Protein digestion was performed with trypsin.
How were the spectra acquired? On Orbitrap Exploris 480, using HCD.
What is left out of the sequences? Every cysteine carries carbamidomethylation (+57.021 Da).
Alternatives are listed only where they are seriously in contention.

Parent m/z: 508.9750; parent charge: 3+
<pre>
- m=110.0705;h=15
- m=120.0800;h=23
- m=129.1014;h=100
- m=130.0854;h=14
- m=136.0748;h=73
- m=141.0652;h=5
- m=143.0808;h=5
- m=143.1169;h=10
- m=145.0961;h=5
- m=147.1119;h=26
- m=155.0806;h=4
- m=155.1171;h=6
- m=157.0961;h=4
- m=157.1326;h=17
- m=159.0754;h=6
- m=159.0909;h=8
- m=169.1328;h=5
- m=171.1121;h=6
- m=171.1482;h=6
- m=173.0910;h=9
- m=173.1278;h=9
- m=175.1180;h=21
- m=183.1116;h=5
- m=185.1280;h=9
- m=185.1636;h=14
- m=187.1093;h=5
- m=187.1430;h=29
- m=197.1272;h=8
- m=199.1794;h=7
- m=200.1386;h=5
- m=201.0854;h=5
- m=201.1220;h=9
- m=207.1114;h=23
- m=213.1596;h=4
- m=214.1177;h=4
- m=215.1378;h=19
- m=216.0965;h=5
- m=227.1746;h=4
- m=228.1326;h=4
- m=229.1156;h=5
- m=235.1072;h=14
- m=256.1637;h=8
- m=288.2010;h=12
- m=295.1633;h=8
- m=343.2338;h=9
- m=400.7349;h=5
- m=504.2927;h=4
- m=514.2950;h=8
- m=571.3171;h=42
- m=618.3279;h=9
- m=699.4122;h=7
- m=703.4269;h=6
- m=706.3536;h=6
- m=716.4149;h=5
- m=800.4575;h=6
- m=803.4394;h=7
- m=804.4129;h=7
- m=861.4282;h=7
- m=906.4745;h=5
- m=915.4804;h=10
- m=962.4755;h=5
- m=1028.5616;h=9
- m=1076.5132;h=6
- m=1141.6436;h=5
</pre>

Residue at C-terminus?
Arginine (R)

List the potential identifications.
KAAILLDTKGPEIR
ID confidence: near certain, 99%
Competing matches: -

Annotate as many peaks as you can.
m/z 175.1180: y1
m/z 183.1116: b2-NH3
m/z 200.1386: b2
m/z 288.2010: y2
m/z 400.7349: y7++
m/z 514.2950: y4
m/z 571.3171: y5
m/z 699.4122: y6
m/z 800.4575: y7
m/z 915.4804: y8
m/z 1028.5616: y9
m/z 1141.6436: y10

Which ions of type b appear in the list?
b2.

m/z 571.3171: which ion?
The signal at m/z 571.3171 is annotated y5: the last 5 residues (GPEIR), charge 1+.

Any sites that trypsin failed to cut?
The peptide has 2, after K1 and K9.

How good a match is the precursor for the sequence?
Since the calculated m/z is 508.9751, the error works out to -0.2 ppm.